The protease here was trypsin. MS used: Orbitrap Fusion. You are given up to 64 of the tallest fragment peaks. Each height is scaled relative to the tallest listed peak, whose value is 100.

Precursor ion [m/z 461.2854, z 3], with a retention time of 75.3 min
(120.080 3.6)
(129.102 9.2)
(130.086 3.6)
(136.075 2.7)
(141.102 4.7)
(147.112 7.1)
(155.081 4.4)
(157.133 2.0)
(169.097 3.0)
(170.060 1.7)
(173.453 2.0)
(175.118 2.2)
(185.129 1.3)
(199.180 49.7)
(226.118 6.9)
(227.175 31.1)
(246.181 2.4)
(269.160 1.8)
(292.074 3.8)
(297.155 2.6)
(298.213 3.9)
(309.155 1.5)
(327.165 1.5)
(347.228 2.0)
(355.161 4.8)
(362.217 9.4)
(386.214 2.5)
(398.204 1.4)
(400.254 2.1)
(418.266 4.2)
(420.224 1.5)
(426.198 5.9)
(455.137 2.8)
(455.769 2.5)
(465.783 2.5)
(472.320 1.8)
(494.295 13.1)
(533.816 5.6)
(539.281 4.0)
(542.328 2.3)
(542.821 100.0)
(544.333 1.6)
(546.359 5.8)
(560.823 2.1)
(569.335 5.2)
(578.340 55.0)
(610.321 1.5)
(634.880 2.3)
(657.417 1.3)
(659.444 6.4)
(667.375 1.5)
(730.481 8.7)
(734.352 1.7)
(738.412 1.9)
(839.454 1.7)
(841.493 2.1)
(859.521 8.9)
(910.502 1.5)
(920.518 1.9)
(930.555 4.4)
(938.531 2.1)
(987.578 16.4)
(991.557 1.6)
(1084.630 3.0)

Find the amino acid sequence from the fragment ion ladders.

The neutral mass of the precursor (m/z 461.2854, 3+) is 1380.834 Da.

y series, read from the C-terminus, beginning at water plus a proton (19.018):
y1 147.112: +128.094 = K
y2 246.181: +99.069 = V
y3 347.228: +101.047 = T
y4 418.266: +71.038 = A
y5 546.359: +128.093 = K
y6 659.444: +113.085 = L/I
y7 730.481: +71.037 = A
y8 859.521: +129.040 = E
y9 930.555: +71.034 = A
y10 987.578: +57.023 = G
y11 1084.630: +97.052 = P
Whole peptide (MH+) minus the last y ion: 297.21 = a gap that this step does not resolve

Here is the b series, read from the N-terminus and starting from a proton (1.007):
b2 227.175: +226.168 = possibly L/I + L/I
b3 298.213: +71.038 = A

Result: <226.168>APGAEALKATVK, incomplete where a mass is shown. Read L as L or I.

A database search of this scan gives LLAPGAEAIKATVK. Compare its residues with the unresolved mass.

226.168 Da is LL, whose residues add up to 226.168.
Whole peptide: calculated 1380.834 Da, measured 1380.834.

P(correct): 0.99
Labelled peaks:
y1-H2O 129.102
y1-NH3 130.086
AP-CO internal 141.102
y1 147.112
PG internal 155.081
LA-CO internal 157.133
AP internal 169.097
LA internal 185.129
a2 199.180
APG internal 226.118
b2 227.175
y2 246.181
APGA internal 297.155
b3 298.213
y3 347.228
PGAE internal 355.161
y11³⁺ 362.217
y4-H2O 400.254
y4 418.266
PGAEA internal 426.198
y9²⁺ 465.783
y10²⁺ 494.295
y11-H2O²⁺ 533.816
PGAEAI internal 539.281
y11²⁺ 542.821
y5 546.359
y12-H2O²⁺ 569.335
y12²⁺ 578.340
y13²⁺ 634.880
y6 659.444
y7 730.481
y8 859.521
y9 930.555
y10 987.578
y11 1084.630